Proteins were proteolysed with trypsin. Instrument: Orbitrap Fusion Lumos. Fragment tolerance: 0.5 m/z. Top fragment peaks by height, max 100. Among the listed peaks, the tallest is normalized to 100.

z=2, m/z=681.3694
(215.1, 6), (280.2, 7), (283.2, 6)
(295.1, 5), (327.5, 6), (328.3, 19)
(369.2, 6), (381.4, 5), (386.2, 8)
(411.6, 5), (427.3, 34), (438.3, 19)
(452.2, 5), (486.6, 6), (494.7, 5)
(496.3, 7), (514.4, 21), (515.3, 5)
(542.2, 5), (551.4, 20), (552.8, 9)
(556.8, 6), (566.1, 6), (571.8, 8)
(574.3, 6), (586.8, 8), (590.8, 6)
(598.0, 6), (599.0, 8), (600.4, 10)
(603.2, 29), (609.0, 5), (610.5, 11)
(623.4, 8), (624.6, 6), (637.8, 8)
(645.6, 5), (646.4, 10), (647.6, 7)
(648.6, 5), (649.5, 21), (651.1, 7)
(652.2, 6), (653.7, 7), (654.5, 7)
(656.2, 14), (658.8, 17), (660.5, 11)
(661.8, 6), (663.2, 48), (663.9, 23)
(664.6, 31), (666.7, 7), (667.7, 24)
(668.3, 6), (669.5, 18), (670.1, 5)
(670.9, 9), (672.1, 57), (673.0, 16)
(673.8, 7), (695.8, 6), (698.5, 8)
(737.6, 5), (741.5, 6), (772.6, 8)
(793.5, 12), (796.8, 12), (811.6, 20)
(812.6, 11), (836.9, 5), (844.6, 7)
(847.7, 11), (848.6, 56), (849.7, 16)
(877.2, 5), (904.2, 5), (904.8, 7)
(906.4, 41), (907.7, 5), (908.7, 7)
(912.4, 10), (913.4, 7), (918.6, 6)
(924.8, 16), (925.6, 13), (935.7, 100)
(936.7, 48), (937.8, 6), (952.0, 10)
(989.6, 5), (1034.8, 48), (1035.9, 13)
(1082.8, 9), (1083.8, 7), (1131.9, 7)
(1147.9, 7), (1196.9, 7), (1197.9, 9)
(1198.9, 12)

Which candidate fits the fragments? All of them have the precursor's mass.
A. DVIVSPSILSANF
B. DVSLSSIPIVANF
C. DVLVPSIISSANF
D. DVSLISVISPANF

Choice A, DVIVSPSILSANF. The b and y ions that match come to 17 for A, 7 for B, 11 for C and 6 for D.

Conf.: 99%
Peak labels:
m/z 935.7: y9
m/z 672.1: parent-H2O^2+
m/z 848.6: y8
m/z 1034.8: y10
m/z 936.7: y9 isotope
m/z 427.3: b4
m/z 664.6: y6
m/z 514.4: b5
m/z 551.4: y5
m/z 811.6: b8
m/z 328.3: b3
m/z 438.3: y4
m/z 924.8: b9
m/z 849.7: y8 isotope
m/z 1035.9: y10 isotope
m/z 793.5: b8-H2O
m/z 812.6: b8 isotope
m/z 646.4: y6-H2O
m/z 1082.8: b11
m/z 698.5: b7
m/z 496.3: b5-H2O
m/z 1083.8: b11 isotope
m/z 1196.9: b12
m/z 280.2: y2
m/z 918.6: y9-NH3
m/z 215.1: b2
m/z 515.3: b5 isotope